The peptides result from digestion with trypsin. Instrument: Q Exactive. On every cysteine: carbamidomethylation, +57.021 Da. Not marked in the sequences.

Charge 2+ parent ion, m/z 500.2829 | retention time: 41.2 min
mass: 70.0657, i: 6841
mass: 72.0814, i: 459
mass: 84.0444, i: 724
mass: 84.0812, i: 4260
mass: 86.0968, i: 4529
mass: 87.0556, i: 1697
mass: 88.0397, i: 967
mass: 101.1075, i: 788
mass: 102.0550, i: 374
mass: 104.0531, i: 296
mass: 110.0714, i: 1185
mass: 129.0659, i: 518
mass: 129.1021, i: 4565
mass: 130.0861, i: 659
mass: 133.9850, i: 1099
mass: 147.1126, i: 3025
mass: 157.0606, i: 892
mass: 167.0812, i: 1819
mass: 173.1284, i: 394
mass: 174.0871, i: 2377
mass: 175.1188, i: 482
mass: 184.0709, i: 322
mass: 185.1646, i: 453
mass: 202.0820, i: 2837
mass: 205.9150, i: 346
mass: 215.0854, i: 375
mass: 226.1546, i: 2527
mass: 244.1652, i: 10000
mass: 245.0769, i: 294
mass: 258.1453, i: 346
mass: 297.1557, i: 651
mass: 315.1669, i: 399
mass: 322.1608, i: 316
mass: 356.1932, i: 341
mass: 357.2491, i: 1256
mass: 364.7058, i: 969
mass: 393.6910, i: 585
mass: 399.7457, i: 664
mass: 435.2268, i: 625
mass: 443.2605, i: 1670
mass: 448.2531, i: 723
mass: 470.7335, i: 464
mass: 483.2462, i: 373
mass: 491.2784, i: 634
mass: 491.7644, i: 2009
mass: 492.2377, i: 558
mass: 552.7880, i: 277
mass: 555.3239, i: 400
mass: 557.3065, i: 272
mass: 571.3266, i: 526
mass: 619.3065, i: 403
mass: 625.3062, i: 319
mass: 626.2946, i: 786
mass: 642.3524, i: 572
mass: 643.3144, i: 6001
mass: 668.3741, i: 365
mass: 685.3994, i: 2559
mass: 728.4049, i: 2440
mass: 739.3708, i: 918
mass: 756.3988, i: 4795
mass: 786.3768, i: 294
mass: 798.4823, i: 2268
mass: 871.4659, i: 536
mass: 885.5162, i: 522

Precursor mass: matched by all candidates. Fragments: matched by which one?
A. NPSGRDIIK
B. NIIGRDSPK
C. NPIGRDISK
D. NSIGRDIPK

Option D, NSIGRDIPK. Compare the matched b and y ions: 3 for A, 5 for B, 3 for C and 13 for D.

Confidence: 0.99
Labelled peaks: y1 = 147.1126, y2 = 244.1652, y3 = 357.2491, y6 = 685.3994, y7 = 798.4823, y7^2+ = 399.7457, y8 = 885.5162, y8^2+ = 443.2605, b2 = 202.0820, b3 = 315.1669, b6 = 643.3144, b6^2+ = 322.1608, b7 = 756.3988, y1-H2O = 129.1021, y1-NH3 = 130.0861, y2-H2O = 226.1546, y6-NH3 = 668.3741, b2-H2O = 184.0709, b3-H2O = 297.1557, b6-H2O = 625.3062, b6-NH3 = 626.2946, b7-NH3 = 739.3708, a1 = 87.0556, a2 = 174.0871, a7 = 728.4049, prec-H2O^2+ = 491.2784, prec-NH3^2+ = 491.7644, internal-SIG = 258.1453, imm P = 70.0657, imm K-NH3 = 84.0812, imm L/I = 86.0968, imm D = 88.0397, imm K = 101.1075